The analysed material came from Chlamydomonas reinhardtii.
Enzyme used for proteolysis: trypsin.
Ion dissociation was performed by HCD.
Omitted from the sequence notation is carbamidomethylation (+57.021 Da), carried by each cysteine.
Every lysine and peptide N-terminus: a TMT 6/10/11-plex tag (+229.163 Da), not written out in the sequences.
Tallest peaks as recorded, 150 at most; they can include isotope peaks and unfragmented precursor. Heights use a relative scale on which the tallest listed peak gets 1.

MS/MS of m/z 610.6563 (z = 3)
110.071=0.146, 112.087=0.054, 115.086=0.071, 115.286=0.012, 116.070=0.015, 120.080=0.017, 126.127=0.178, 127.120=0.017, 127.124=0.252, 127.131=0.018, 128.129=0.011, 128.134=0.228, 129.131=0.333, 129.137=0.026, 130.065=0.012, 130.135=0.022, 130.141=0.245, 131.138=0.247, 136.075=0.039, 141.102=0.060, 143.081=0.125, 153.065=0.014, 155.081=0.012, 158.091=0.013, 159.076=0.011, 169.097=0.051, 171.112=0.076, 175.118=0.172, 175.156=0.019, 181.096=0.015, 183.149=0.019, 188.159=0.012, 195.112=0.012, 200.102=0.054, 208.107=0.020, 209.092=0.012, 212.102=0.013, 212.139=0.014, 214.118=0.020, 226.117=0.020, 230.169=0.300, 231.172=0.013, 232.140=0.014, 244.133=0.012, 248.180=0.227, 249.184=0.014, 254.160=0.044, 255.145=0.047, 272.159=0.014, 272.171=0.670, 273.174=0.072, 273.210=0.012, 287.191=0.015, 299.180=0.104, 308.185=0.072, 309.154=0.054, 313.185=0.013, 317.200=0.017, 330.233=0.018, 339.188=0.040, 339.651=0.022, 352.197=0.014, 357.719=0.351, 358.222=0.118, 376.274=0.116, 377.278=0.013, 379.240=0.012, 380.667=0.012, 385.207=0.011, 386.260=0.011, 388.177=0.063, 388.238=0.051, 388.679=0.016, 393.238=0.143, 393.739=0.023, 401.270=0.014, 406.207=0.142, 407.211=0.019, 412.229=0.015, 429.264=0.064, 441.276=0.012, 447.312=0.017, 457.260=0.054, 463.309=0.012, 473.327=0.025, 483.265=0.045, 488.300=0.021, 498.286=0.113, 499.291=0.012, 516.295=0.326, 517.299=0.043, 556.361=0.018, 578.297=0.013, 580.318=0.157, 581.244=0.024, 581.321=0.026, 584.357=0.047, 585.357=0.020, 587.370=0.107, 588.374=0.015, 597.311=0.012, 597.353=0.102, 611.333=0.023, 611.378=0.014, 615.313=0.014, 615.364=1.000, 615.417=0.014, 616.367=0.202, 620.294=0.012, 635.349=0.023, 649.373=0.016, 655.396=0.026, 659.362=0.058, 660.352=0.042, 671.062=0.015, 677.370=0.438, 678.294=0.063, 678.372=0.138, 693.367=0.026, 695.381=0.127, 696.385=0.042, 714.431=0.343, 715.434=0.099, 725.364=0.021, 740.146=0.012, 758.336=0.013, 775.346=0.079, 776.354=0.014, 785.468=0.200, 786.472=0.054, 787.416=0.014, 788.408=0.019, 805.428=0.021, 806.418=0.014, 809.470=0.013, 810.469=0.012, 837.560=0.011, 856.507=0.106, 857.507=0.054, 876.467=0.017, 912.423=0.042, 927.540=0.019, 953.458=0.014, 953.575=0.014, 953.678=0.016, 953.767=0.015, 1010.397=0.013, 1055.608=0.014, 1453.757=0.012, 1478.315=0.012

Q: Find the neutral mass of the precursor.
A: 1828.947 Da, calculated as (m/z − 1.00728) × 3.

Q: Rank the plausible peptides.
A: GAASVVAAAQPPAGT(ph)PR
Posterior probability: 99%

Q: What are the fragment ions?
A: 112.087 = imm. R-NH3 | 115.086 = internal AA-CO | 126.127 = reporter | 127.120 = reporter | 127.124 = reporter | 127.131 = reporter | 128.129 = reporter | 128.134 = reporter | 129.131 = reporter | 129.137 = reporter | 130.135 = reporter | 130.141 = reporter | 131.138 = reporter | 141.102 = internal PA-CO | 143.081 = internal AA | 158.091 = y1-NH3 | 159.076 = internal AS | 169.097 = internal PA | 171.112 = internal VA | 175.118 = y1 | 195.112 = internal PP | 200.102 = internal AQ | 214.118 = internal AAA | 226.117 = internal QP | 230.169 = intact tag | 231.172 = intact tag iso1 | 254.160 = y2-H2O | 255.145 = y2-NH3 | 272.171 = y2 | 273.174 = y2 iso1 | 287.191 = b1 | 313.185 = internal VAAA | 330.233 = a2 | 339.188 = y7-H3PO4++ | 339.651 = y6++ | 388.177 = y7++ | 388.679 = y7++ iso1 | 401.270 = a3 | 412.229 = y4-H3PO4 | 429.264 = b3 | 483.265 = y5-H3PO4 | 488.300 = a4 | 498.286 = b4-H2O | 499.291 = b4-H2O iso1 | 516.295 = b4 | 517.299 = b4 iso1 | 580.318 = y6-H3PO4 | 581.244 = y5 | 581.321 = y6-H3PO4 iso1 | 587.370 = a5 | 588.374 = a5 iso1 | 597.353 = b5-H2O | 615.364 = b5 | 616.367 = b5 iso1 | 677.370 = y7-H3PO4 | 678.294 = y6 | 678.372 = y7-H3PO4 iso1 | 714.431 = b6 | 715.434 = b6 iso1 | 775.346 = y7 | 776.354 = y7 iso1 | 785.468 = b7 | 786.472 = b7 iso1 | 805.428 = y8-H3PO4 | 856.507 = b8 | 857.507 = b8 iso1 | 876.467 = y9-H3PO4 | 927.540 = b9 | 1055.608 = b10

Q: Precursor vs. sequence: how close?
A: Taking 610.6539 as the calculated m/z, the error equals +3.9 ppm.

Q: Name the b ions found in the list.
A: b1, b3, b4, b5, b6, b7, b8, b9 and b10.